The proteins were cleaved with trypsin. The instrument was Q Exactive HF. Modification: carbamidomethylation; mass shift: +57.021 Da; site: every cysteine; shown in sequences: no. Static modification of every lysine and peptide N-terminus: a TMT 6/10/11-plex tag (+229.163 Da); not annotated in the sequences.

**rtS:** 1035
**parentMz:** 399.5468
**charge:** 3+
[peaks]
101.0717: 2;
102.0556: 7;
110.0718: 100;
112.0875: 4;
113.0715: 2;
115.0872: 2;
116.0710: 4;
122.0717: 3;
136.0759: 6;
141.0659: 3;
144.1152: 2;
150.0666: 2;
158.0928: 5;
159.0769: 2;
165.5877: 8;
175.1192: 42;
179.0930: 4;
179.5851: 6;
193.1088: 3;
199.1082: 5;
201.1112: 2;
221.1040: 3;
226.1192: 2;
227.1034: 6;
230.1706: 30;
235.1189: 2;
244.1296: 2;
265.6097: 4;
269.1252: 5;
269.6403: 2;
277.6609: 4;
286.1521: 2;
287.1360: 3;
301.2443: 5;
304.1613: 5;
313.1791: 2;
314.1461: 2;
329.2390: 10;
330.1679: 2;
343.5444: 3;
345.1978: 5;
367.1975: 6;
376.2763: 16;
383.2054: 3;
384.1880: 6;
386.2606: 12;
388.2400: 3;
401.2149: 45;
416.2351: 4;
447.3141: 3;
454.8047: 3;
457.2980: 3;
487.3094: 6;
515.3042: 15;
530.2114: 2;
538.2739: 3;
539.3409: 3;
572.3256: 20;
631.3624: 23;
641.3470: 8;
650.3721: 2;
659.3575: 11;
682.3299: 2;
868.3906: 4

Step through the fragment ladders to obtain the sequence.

Precursor at m/z 399.5468 and 3+, hence neutral mass 1195.619 Da.

y ions: C-terminus first, starting mass water plus a proton (19.018):
y1 175.1192: +156.1014 = R
y2 304.1613: +129.0421 = E
y3 401.2149: +97.0536 = P
y4 538.2739: +137.0590 = H
y6 682.3299: +144.0560 = a gap, perhaps G + S
y? 868.3906: +186.0607 = a gap, perhaps W, or A + D, or E + G
Gap between the last y ion and the whole peptide (MH+): 328.24 = V with the terminal +229.16

b ladder, read from the N-terminal end, beginning with a proton (1.007):
b1 329.2390: +328.2317 = V with the terminal +229.16
b2 386.2606: +57.0216 = G
b3 515.3042: +129.0436 = E
b4 572.3256: +57.0214 = G
b5 659.3575: +87.0319 = S

The peptide that matches is VGEGSHPER, with a calculated mass of 1195.615 Da.

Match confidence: very strong
Labelled peaks: imm E = 102.0556 | imm H = 110.0718 | imm R-NH3 = 112.0875 | y1-NH3 = 158.0928 | y1 = 175.1192 | internal PE-CO = 199.1082 | y3^2 = 201.1112 | internal PE = 227.1034 | intact tag = 230.1706 | internal HP = 235.1189 | y4^2 = 269.6403 | y2-H2O = 286.1521 | y2-NH3 = 287.1360 | a1 = 301.2443 | y2 = 304.1613 | b1 = 329.2390 | y3-H2O = 383.2054 | y3-NH3 = 384.1880 | b2 = 386.2606 | y3 = 401.2149 | a3 = 487.3094 | b3 = 515.3042 | y4 = 538.2739 | b4 = 572.3256 | a5 = 631.3624 | b5-H2O = 641.3470 | b5 = 659.3575 | y6 = 682.3299 | y8 = 868.3906